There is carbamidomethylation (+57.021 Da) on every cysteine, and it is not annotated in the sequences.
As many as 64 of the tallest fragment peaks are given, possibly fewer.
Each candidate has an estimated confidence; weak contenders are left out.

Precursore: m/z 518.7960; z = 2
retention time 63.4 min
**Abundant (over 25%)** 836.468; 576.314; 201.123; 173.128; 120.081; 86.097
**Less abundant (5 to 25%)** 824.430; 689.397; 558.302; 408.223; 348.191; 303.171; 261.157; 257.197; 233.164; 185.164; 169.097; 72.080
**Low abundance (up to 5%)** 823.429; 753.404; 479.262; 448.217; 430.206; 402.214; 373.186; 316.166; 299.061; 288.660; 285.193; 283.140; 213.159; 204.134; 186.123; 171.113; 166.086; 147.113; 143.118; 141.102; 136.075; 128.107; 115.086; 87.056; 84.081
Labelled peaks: y1 at 147.113, y2 at 204.134, y3 at 261.157, y4 at 408.223, y5 at 479.262, y6 at 576.314, y6²⁺ at 288.660, y7 at 689.397, y8 at 836.468, b2 at 201.123, b3 at 348.191, y2-H2O at 186.123, a2 at 173.128, int PA-CO at 141.102, int PA at 169.097, int PAF at 316.166, int PAFG at 373.186, int PAFGG at 430.206, immonium K-NH3 at 84.081, immonium L/I at 86.097, immonium F at 120.081
Candidate sequences:
- SIFIPAFGGK, probability 99%
PTMs: none
Formula: C51H77N11O12
Monoisotopic mass: 1035.5753 Da
Share of listed intensity explained: 82%
Source protein: Uncharacterized protein (SMACR_00736, A0A8S9A4V8)
Neutral mass: 1035.577 Da

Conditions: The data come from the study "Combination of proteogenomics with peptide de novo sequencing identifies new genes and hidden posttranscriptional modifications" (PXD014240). Taxonomy: Sordaria macrospora. Conditions of this sample: strain: R19027 (wild type); genotype: wild type; genome: PRJNA391581; material: mycelium; time: 7 days; medium: BMM liquid medium; method: trypsin digestion, pH 8. Protein digestion was performed with trypsin.